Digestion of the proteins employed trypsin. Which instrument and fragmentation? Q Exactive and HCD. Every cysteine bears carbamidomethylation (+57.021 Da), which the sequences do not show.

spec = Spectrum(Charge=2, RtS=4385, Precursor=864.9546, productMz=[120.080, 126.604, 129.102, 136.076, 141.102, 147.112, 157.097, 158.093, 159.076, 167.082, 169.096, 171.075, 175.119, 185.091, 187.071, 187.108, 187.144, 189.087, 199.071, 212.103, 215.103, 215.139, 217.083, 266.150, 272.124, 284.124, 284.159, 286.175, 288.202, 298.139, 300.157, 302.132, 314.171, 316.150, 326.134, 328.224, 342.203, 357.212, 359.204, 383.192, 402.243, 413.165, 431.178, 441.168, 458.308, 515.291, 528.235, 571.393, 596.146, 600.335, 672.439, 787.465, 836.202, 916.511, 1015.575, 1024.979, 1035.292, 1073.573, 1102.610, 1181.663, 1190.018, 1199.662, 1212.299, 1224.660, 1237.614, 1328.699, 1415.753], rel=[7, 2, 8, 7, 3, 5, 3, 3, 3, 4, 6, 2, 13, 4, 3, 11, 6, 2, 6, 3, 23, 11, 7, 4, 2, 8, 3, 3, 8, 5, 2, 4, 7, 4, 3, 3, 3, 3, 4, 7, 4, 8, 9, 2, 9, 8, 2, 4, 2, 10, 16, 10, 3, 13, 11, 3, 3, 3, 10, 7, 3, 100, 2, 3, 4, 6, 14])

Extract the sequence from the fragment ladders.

The precursor's neutral mass is 1727.895 Da, given m/z 864.9546 and charge 2+.

Reading from the C-terminal end, the y series starts at water plus a proton (19.018):
y1 175.119: +156.101 = R
y2 288.202: +113.083 = L/I
y4 458.308: +170.106 = a mass that would fit A + V, or G + L/I
y5 571.393: +113.085 = L/I
y6 672.439: +101.046 = T
y7 787.465: +115.026 = D
y8 916.511: +129.046 = E
y9 1015.575: +99.064 = V
y10 1102.610: +87.035 = S
y11 1199.662: +97.052 = P
y12 1328.699: +129.037 = E
Going from the last y ion to the whole peptide (MH+): 400.20 = an unassigned stretch

The b ladder begins at 1.007 (a proton) and is read from the N-terminus:
b2 215.103: +214.096 = a mass that would fit D + V
b3 314.171: +99.068 = V

Joining the ladders at b 314.171 and y 1328.699: 87.04 = S

Together the steps give [214.096]VSEPSVEDTL[170.106]LR, with each open stretch written as its mass. Any L could be I.

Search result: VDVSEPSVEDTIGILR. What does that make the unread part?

VD weighs 214.095, for the gap of 214.096.
GI weighs 170.106, for the gap of 170.106.
The peptide's calculated mass is 1727.894 Da.

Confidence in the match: 0.99
Fragment ions: 1199.662 is y(11); 215.103 is b(2); 672.439 is y(6); 175.119 is y(1); 916.511 is y(8); 187.108 is a(2); 1015.575 is y(9); 215.139 is internal TI; 600.335 is y(11)++; 787.465 is y(7); 1102.610 is y(10); 431.178 is internal DVSE; 458.308 is y(4); 284.124 is internal DVS-H2O; 288.202 is y(2); 217.083 is internal SE; 314.171 is b(3); 383.192 is b(4)-H2O; 1328.699 is y(12); 187.144 is internal TI-CO; 199.071 is internal SE-H2O; 298.139 is internal VSE-H2O; 185.091 is internal PS; 266.150 is internal PSV-H2O; 571.393 is y(5); 316.150 is internal VSE; 167.082 is internal PS-H2O; 302.132 is internal DVS; 286.175 is a(3); 157.097 is internal PS-CO; 284.159 is internal PSV; 158.093 is y(1)-NH3; 189.087 is internal SE-CO